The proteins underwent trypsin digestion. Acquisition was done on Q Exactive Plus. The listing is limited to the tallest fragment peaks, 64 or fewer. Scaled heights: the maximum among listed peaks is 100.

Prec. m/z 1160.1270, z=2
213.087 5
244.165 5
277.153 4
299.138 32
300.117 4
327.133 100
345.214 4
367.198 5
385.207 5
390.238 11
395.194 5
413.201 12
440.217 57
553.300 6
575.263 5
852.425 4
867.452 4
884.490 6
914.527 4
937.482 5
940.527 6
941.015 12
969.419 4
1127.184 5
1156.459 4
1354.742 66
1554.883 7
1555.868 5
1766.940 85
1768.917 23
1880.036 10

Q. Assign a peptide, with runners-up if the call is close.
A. YYILPDSLPLETLLIDDTPK 0.99

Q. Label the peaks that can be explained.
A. 213.087: PD internal | 244.165: y(2) | 277.153: YI internal | 299.138: a(2) | 300.117: PDS internal | 327.133: b(2) | 345.214: y(3) | 390.238: YIL internal | 413.201: LPDS internal | 440.217: b(3) | 553.300: b(4) | 575.263: y(5) | 852.425: b(7) | 914.527: y(8) | 940.527: y(17)++ | 1354.742: y(12) | 1554.883: y(14) | 1766.940: y(16) | 1880.036: y(17)

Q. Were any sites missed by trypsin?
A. The peptide contains none.